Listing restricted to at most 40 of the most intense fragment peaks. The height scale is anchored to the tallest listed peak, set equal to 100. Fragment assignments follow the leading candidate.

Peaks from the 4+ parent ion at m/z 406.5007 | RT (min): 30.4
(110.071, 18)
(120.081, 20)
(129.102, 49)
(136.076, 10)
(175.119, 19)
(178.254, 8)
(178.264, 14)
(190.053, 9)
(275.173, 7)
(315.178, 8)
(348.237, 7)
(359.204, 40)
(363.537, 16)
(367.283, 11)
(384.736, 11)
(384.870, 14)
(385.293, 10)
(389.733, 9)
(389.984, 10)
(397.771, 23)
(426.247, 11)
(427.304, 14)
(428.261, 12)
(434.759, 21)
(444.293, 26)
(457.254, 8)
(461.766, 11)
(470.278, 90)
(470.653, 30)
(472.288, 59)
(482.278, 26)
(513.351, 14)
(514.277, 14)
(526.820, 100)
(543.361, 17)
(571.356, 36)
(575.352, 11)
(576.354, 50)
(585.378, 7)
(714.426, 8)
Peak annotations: 175.119 y1; 575.352 y5; 434.759 y7^2; 470.278 y8^2; 526.820 y9^2; 576.354 y10^2; 359.204 b3; 472.288 b4; 571.356 b5; 714.426 y6-17; 426.247 y7-17^2; 461.766 y8-17^2; 444.293 a4; 543.361 a5; 110.071 Imm-H
Possible identities: {"RTTIVIAHRLSTVR": "99%"}
PTMs: none
Elemental formula: C70H127N25O19
Calculated mass: 1621.9740 Da
Error: -0.2 ppm
Share of listed intensity explained: 59%
Bond coverage: 7 of 13
Observed mass: 1621.974 Da
Order taken from the database: R1-T3, H8-R9, L10-V13

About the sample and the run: The biological source of the sample is Homo sapiens. Conditions of this sample: material: brain tumor tissue; clinical group: medulloblastoma; extract: HLA class II immunoprecipitation (Tü39 and L243). Protease treatment was omitted before the peptides were measured. Spectra were recorded on Orbitrap Fusion Lumos using HCD fragmentation.